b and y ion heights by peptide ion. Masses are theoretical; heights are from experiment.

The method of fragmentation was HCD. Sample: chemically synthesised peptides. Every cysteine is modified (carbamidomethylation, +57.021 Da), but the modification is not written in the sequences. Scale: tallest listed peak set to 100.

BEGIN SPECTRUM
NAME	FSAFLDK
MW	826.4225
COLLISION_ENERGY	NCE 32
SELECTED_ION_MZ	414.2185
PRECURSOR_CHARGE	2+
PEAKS
(147.113, 34%) <y1>
(235.108, 22%) <b2>
(261.650, 1%) <y4^2>
(262.140, 97%) <y2>
(306.145, 60%) <b3>
(375.224, 65%) <y3>
(453.213, 1%) <b4>
(522.292, 44%) <y4>
(593.329, 59%) <y5>
(680.361, 100%) <y6>
END SPECTRUM

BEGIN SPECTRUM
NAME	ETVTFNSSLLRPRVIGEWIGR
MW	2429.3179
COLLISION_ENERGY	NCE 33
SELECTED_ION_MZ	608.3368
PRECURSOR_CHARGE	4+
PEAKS
(175.119, 2%) <y1>
(231.098, 5%) <b2>
(232.140, 1%) <y2>
(266.156, 4%) <y4^2>
(330.166, 1%) <b3>
(345.224, 1%) <y3>
(415.730, 1%) <y7^2>
(431.214, 1%) <b4>
(501.276, 1%) <b13^3>
(531.304, 2%) <y4>
(551.330, 2%) <y14^3>
(580.341, 8%) <y15^3>
(591.841, 2%) <y10^2>
(618.355, 50%) <y16^3>
(667.378, 64%) <y17^3>
(669.891, 1%) <y11^2>
(701.060, 100%) <y18^3>
(717.368, 1%) <y6>
(726.433, 1%) <y12^2>
(734.083, 32%) <y19^3>
(767.766, 4%) <y20^3>
(826.491, 1%) <y14^2>
(830.452, 1%) <y7>
(870.007, 1%) <y15^2>
(927.029, 1%) <y16^2>
(929.520, 1%) <y8>
END SPECTRUM

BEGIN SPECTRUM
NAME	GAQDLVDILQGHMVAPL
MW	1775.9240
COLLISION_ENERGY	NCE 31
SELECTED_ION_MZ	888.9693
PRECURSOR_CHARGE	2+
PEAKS
(129.066, 4%) <b2>
(132.102, 1%) <y1>
(229.155, 100%) <y2>
(257.124, 6%) <b3>
(300.192, 16%) <y3>
(372.151, 15%) <b4>
(485.235, 14%) <b5>
(530.301, 1%) <y5>
(584.304, 6%) <b6>
(667.360, 4%) <y6>
(699.331, 4%) <b7>
(724.381, 3%) <y7>
(812.415, 6%) <b8>
(823.422, 1%) <b16^2>
(852.440, 3%) <y8>
(925.499, 3%) <b9>
(1053.557, 1%) <b10>
(1078.608, 3%) <y10>
(1110.579, 1%) <b11>
(1193.635, 7%) <y11>
(1247.638, 6%) <b12>
(1292.703, 8%) <y12>
(1378.678, 9%) <b13>
(1405.787, 1%) <y13>
(1477.747, 15%) <b14>
(1520.814, 3%) <y14>
(1548.784, 20%) <b15>
END SPECTRUM

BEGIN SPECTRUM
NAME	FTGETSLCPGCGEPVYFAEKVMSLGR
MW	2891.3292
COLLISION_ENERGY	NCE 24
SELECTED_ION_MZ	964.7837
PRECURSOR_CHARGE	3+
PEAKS
(175.119, 1%) <y1>
(232.140, 1%) <y2>
(249.123, 5%) <b2>
(306.145, 1%) <b3>
(345.224, 1%) <y3>
(395.734, 1%) <y7^2>
(432.257, 2%) <y4>
(435.187, 7%) <b4>
(460.255, 1%) <y8^2>
(495.774, 1%) <y9^2>
(536.235, 5%) <b5>
(563.297, 2%) <y5>
(569.308, 2%) <y10^2>
(623.267, 3%) <b6>
(650.840, 3%) <y11^2>
(662.365, 3%) <y6>
(736.351, 8%) <b7>
(748.900, 9%) <y13^2>
(790.460, 1%) <y7>
(841.932, 6%) <y15^2>
(896.382, 14%) <b8>
(921.948, 4%) <y16^2>
(950.458, 7%) <y17^2>
(990.540, 3%) <y9>
(998.985, 100%) <y18^2>
(1079.000, 41%) <y19^2>
(1135.542, 10%) <y20^2>
(1137.609, 2%) <y10>
(1179.058, 13%) <y21^2>
(1229.582, 9%) <y22^2>
(1300.672, 2%) <y11>
(1322.614, 4%) <y24^2>
(1396.551, 1%) <b13>
(1496.793, 3%) <y13>
END SPECTRUM

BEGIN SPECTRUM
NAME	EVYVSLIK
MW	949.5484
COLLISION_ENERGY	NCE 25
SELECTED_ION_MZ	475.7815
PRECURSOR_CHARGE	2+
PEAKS
(147.113, 23%) <y1>
(229.118, 18%) <b2>
(260.197, 8%) <y2>
(361.726, 49%) <y6^2>
(373.281, 6%) <y3>
(460.313, 100%) <y4>
(559.381, 46%) <y5>
(722.445, 76%) <y6>
END SPECTRUM

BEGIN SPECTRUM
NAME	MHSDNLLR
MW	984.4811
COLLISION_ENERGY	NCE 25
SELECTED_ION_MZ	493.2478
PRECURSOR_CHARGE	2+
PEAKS
(175.119, 6%) <y1>
(269.107, 70%) <b2>
(288.203, 1%) <y2>
(356.139, 4%) <b3>
(401.287, 1%) <y3>
(427.728, 64%) <y7^2>
(471.166, 1%) <b4>
(515.330, 7%) <y4>
(585.209, 1%) <b5>
(630.357, 9%) <y5>
(698.293, 3%) <b6>
(717.389, 100%) <y6>
(811.377, 2%) <b7>
(854.448, 14%) <y7>
END SPECTRUM

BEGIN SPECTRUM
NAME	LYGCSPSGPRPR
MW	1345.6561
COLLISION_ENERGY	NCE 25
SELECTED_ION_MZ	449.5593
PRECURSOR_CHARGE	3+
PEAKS
(175.119, 1%) <y1>
(272.172, 1%) <y2>
(277.155, 4%) <b2>
(291.677, 1%) <y5^2>
(334.176, 1%) <b3>
(335.193, 1%) <y6^2>
(383.720, 2%) <y7^2>
(427.236, 4%) <y8^2>
(494.207, 1%) <b4>
(507.251, 6%) <y9^2>
(525.326, 1%) <y4>
(535.762, 100%) <y10^2>
(582.347, 1%) <y5>
(617.293, 31%) <y11^2>
(766.432, 1%) <y7>
(853.464, 1%) <y8>
END SPECTRUM

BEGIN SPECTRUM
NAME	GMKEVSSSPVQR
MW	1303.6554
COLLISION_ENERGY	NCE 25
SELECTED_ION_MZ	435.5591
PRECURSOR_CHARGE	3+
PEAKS
(175.119, 4%) <y1>
(189.069, 2%) <b2>
(201.627, 1%) <y3^2>
(250.153, 69%) <y4^2>
(273.141, 1%) <b5^2>
(293.669, 9%) <y5^2>
(303.178, 12%) <y2>
(316.657, 3%) <b6^2>
(317.164, 2%) <b3>
(337.185, 1%) <y6^2>
(360.173, 1%) <b7^2>
(402.246, 19%) <y3>
(403.689, 1%) <b8^2>
(430.235, 1%) <y8^2>
(446.207, 3%) <b4>
(452.216, 1%) <b9^2>
(499.299, 100%) <y4>
(545.275, 10%) <b5>
(558.804, 4%) <y10^2>
(586.331, 12%) <y5>
(632.307, 7%) <b6>
(673.363, 9%) <y6>
(719.339, 7%) <b7>
(760.395, 1%) <y7>
(806.371, 6%) <b8>
(859.463, 1%) <y8>
(903.424, 1%) <b9>
(988.506, 1%) <y9>
END SPECTRUM

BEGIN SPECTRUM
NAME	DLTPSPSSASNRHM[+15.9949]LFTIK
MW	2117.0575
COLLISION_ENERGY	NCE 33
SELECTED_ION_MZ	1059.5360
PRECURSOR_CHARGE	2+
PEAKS
(229.118, 47%) <b2>
(330.166, 29%) <b3>
(361.245, 13%) <y3>
(508.313, 24%) <y4>
(621.397, 14%) <y5>
(802.914, 24%) <y14^2>
(879.417, 13%) <b16^2>
(894.957, 100%) <y16^2>
(929.941, 9%) <b17^2>
(945.481, 39%) <y17^2>
(1002.023, 26%) <y18^2>
END SPECTRUM

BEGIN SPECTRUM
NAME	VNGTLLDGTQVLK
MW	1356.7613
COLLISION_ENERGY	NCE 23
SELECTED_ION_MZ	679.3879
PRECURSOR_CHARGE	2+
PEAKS
(147.113, 16%) <y1>
(214.119, 34%) <b2>
(260.197, 16%) <y2>
(271.140, 12%) <b3>
(359.265, 8%) <y3>
(372.188, 19%) <b4>
(485.272, 17%) <b5>
(487.324, 6%) <y4>
(493.798, 2%) <y9^2>
(544.322, 1%) <y10^2>
(572.832, 7%) <y11^2>
(588.372, 4%) <y5>
(598.356, 14%) <b6>
(629.854, 20%) <y12^2>
(645.393, 37%) <y6>
(713.383, 12%) <b7>
(760.420, 87%) <y7>
(770.404, 1%) <b8>
(871.452, 1%) <b9>
(873.504, 100%) <y8>
(986.588, 52%) <y9>
(999.511, 4%) <b10>
(1087.636, 12%) <y10>
(1098.579, 6%) <b11>
(1144.657, 50%) <y11>
(1211.663, 7%) <b12>
(1258.700, 4%) <y12>
END SPECTRUM

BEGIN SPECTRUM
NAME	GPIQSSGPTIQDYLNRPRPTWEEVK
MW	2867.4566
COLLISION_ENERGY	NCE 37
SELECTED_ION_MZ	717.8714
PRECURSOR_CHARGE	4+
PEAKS
(147.113, 30%) <y1>
(155.081, 100%) <b2>
(246.181, 23%) <y2>
(268.166, 17%) <b3>
(375.224, 3%) <y3>
(396.224, 4%) <b4>
(563.302, 3%) <y13^3>
(706.376, 3%) <y11^2>
(748.059, 8%) <y18^3>
(762.918, 2%) <y12^2>
(767.066, 9%) <y19^3>
(796.077, 4%) <y20^3>
(825.087, 3%) <y21^3>
(825.410, 6%) <b9>
(844.449, 31%) <y13^2>
(888.446, 4%) <y7>
(901.963, 10%) <y14^2>
(912.966, 2%) <b17^2>
(965.992, 23%) <y15^2>
(1022.534, 13%) <y16^2>
(1073.058, 11%) <y17^2>
(1121.584, 15%) <y18^2>
(1141.600, 6%) <y9>
(1150.095, 16%) <y19^2>
(1193.611, 13%) <y20^2>
(1237.127, 15%) <y21^2>
END SPECTRUM

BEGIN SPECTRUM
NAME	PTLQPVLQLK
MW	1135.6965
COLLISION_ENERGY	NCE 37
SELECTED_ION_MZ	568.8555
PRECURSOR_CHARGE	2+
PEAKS
(147.113, 19%) <y1>
(199.108, 78%) <b2>
(260.197, 26%) <y2>
(312.192, 22%) <b3>
(349.234, 5%) <y6^2>
(388.255, 25%) <y3>
(413.263, 1%) <y7^2>
(440.250, 28%) <b4>
(501.340, 41%) <y4>
(520.329, 1%) <y9^2>
(537.303, 3%) <b5>
(600.408, 7%) <y5>
(636.372, 7%) <b6>
(697.461, 100%) <y6>
(749.456, 4%) <b7>
(825.519, 4%) <y7>
(877.514, 1%) <b8>
(938.603, 11%) <y8>
(1039.651, 9%) <y9>
END SPECTRUM